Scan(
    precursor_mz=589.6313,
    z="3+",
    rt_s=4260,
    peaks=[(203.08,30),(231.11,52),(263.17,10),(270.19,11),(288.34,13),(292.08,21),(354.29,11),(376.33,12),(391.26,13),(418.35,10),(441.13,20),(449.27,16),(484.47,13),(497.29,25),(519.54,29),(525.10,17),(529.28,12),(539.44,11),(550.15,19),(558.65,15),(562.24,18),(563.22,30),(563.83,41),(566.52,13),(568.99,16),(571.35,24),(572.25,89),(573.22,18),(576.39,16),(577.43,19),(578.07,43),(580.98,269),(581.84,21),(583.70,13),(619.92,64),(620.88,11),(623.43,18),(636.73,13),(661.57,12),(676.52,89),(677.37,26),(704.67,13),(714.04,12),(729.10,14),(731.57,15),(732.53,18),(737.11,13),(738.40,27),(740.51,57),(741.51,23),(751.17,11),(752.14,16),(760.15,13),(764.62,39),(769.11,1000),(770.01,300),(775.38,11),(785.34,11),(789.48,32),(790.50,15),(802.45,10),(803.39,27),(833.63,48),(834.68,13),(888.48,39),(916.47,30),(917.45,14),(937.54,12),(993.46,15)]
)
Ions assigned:
y14++: 769.11
a6: 572.25
y12++: 676.52
y11++: 619.92
y13++: 740.51
b2: 231.11
y15++: 833.63
a2: 203.08
Peptide candidates:
1. TEGQLAEFTVDKDSVK, 99%
PTMs: none | Elemental formula: C76H123N19O29 | Cleavages seen: 5 of 15 | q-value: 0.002 | Stretches of unproven order: A6-K16

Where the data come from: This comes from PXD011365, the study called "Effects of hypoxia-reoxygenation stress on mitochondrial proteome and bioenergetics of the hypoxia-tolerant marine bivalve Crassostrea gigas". Sample source (organism): Magallana gigas. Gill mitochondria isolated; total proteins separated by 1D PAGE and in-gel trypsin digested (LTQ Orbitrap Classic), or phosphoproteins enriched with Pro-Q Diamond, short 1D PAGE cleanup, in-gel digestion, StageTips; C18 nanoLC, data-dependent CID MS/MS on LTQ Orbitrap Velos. Experimental condition: material: gill mitochondria; extract: phosphoprotein-enriched mitochondrial proteins. Proteins were proteolysed with trypsin. Peptide fragmentation: CID. The fragment scans are low resolution (about ±0.5 m/z).